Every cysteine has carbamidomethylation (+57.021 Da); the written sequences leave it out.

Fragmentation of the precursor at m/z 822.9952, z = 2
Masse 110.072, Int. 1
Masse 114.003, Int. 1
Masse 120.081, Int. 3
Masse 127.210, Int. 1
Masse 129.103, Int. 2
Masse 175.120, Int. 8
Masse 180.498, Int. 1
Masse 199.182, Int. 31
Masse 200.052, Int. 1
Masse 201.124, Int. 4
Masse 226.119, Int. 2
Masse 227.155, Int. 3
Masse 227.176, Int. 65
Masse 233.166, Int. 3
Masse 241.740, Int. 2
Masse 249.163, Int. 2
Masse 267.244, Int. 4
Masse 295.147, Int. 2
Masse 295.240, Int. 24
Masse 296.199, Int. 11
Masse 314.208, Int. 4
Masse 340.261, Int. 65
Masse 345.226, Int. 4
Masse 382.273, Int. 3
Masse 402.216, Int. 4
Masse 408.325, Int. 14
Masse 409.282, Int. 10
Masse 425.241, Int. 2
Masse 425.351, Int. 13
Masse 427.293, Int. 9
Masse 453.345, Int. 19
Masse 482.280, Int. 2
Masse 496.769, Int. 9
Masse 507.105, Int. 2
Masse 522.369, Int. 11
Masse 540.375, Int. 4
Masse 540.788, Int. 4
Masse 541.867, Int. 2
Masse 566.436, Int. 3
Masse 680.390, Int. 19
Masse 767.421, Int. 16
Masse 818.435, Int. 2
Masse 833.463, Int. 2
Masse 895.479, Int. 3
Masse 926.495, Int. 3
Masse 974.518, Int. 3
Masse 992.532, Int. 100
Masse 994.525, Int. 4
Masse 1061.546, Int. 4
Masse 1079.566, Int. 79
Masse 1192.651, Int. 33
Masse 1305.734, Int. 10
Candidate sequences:
  LLLLLSPQSPTHGLR (confidence 0.99)
Modifications: none | Formula: C75H129N21O20 | Error: +2.2 ppm | Bonds covered: 10 of 14 | Species: Homo sapiens | Measured neutral mass: 1643.976 Da | Order taken from the database: P10-H12, G13-L14
Peak labels: 175.120 y1 | 345.226 y3 | 680.390 y6 | 767.421 y7 | 895.479 y8 | 992.532 y9 | 496.769 y9²⁺ | 1079.566 y10 | 1192.651 y11 | 1305.734 y12 | 227.176 b2 | 340.261 b3 | 453.345 b4 | 974.518 y9-H2O | 1061.546 y10-H2O | 199.182 a2 | 425.351 a4 | 201.124 int. LS | 226.119 int. PQ | 296.199 int. LLS-H2O | 314.208 int. LLS | 427.293 int. LLLS | 110.072 imm H

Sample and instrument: Sample species: Homo sapiens. Proteins were cut into peptides with trypsin. The data were collected using HCD fragmentation.